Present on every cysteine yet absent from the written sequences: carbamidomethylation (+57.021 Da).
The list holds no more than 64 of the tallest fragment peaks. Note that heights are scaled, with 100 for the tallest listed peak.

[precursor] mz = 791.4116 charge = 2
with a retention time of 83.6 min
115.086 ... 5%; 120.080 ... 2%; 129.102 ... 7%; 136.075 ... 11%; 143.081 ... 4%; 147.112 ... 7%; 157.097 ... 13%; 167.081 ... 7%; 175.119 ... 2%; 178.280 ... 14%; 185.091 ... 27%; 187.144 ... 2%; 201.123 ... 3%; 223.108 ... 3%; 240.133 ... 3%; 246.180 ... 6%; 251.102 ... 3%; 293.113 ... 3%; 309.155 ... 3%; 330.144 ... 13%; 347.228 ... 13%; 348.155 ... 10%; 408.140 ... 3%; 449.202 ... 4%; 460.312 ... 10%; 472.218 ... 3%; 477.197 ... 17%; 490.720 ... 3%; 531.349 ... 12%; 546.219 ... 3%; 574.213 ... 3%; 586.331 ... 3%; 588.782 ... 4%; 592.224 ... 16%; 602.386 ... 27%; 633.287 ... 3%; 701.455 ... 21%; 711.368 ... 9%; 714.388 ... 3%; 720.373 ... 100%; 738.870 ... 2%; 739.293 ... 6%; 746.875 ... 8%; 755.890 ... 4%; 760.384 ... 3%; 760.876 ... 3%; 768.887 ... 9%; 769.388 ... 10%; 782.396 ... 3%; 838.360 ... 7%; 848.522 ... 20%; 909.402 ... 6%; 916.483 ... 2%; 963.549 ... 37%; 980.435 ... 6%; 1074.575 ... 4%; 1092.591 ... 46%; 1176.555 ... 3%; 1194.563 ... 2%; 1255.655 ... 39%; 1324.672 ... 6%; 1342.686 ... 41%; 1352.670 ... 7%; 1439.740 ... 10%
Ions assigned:
  115.09 a2
  120.08 imm F
  129.10 y1-H2O
  136.08 imm Y
  143.08 b2
  147.11 y1
  157.10 internal PS-CO
  167.08 internal PS-H2O
  185.09 internal PS
  201.12 internal TV
  223.11 internal SY-CO
  240.13 b3
  246.18 y2
  251.10 internal SY
  293.11 internal YE
  309.16 b4-H2O
  330.14 internal PSY-H2O
  347.23 y3
  348.16 internal PSY
  408.14 internal YED
  460.31 y4
  472.22 b5-H2O
  477.20 internal PSYE
  531.35 y5
  592.22 internal PSYED
  602.39 y6
  701.46 y7
  711.37 y13-H2O++
  720.37 y13++
  739.29 internal PSYEDF
  755.89 y14++
  848.52 y8
  963.55 y9
  980.44 b9
  1074.58 y10-H2O
  1092.59 y10
  1255.66 y11
  1324.67 y12-H2O
  1342.69 y12
  1439.74 y13
Leading candidate: AAPSYEDFVAALTVK (99%)
Modified residues: none; Precursor mass error: +0.0 ppm; Matched intensity: 84%; Cleavages seen: 14 of 14; From protein: Pleckstrin homology domain-containing family A member 8 (PLEKHA8, Q96JA3); Protein's organism: Homo sapiens; Neutral mass: 1580.809 Da

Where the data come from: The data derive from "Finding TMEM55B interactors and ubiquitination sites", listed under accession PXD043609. The sample was prepared from Homo sapiens. Sample details: strain: U2OS; material: cells; genotype: overexpression of TMEM55B-GFP; extract: GFP immunoprecipitation, gel bands. Proteins were cut into peptides with trypsin. Run on Orbitrap Fusion Lumos, fragmented with HCD.